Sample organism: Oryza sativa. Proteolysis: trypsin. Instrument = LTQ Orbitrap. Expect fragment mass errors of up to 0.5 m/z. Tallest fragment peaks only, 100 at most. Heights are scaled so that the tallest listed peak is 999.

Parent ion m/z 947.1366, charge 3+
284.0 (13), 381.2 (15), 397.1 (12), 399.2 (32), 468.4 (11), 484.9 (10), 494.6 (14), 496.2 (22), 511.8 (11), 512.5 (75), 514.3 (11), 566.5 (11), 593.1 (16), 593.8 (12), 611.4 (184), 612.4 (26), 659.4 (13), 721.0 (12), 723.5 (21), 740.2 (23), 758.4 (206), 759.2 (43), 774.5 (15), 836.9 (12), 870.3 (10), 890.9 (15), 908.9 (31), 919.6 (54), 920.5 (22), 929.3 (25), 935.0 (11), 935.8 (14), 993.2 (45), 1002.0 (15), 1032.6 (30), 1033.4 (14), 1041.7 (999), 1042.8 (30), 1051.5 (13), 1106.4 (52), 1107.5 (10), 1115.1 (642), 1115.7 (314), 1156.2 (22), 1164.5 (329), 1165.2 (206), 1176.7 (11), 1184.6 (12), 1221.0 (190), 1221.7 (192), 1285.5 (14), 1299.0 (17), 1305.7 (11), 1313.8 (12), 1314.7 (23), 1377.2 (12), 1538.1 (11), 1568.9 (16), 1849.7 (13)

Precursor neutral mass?
Neutral mass = 3 × (m/z − 1.00728) = 2838.388 Da.

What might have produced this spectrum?
DPGELVFPFGPDYLENLNVNLDHPK (almost certain)

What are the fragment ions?
- y4, 496.2
- y6 +NL, 723.5
- y17++, 993.2
- y18++ +P, 1041.7
- y19++ +F, 1115.1
- y20++ +V, 1164.5
- y24+++, 908.9
- b4, 399.2
- b5 +L, 512.5
- b6 +V, 611.4
- b7 +F, 758.4
- b7-H2O, 740.2
- y21++ or b22-H2O++, 1221.0
- b6 13C, 612.4
- b7 13C, 759.2

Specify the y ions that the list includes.
y4, y6, y17, y18, y19, y20 and y24.

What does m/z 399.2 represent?
You are looking at b4 at m/z 399.2, which corresponds to the first 4 residues (DPGE), charge 1+.

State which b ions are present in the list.
b4, b5, b6 and b7.

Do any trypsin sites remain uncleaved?
No, none.